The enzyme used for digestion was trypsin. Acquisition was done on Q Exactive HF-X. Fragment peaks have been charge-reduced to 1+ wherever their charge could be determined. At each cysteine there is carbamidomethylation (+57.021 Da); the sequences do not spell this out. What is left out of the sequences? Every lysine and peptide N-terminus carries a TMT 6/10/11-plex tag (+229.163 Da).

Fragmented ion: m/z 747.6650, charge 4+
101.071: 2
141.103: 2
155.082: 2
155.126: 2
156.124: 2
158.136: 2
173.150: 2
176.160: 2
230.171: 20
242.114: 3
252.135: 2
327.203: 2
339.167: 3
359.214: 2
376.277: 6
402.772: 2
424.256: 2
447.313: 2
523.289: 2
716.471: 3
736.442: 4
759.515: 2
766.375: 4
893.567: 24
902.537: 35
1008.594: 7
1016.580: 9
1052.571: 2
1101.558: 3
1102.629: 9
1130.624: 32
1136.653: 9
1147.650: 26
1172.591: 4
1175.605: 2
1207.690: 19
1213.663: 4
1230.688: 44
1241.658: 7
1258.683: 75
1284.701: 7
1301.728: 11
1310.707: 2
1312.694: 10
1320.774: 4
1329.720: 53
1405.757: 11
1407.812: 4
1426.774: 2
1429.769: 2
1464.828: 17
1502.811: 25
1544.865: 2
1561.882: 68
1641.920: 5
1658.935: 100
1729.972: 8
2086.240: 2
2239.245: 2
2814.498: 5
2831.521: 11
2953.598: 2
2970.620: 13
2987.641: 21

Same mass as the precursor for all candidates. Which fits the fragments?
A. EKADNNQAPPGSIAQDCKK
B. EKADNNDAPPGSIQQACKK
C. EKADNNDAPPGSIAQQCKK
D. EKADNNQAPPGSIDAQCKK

Answer: A, EKADNNQAPPGSIAQDCKK. Matched b and y ions stand at 19 for A, 7 for B, 7 for C and 17 for D.

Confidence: confident, 99%
Ion assignments: immonium Q 101.071, internal-PG 155.082, tag ion 230.171, internal-PGS 242.114, internal-PPG 252.135, internal-PPGS 339.167, b1 359.214, y1 376.277, internal-PPGSIA 523.289, b2 716.471, a3 759.515, y3 893.567, b4 902.537, y4 1008.594, b5 1016.580, a6 1102.629, b6 1130.624, y5 1136.653, y6 1207.690, a7 1230.688, b7-17 1241.658, b7 1258.683, a8 1301.728, b8-17 1312.694, y7 1320.774, b8 1329.720, y8 1407.812, b9 1426.774, y9 1464.828, y10-17 1544.865, y10 1561.882, y11-17 1641.920, y11 1658.935, y12 1729.972, precursor 2987.641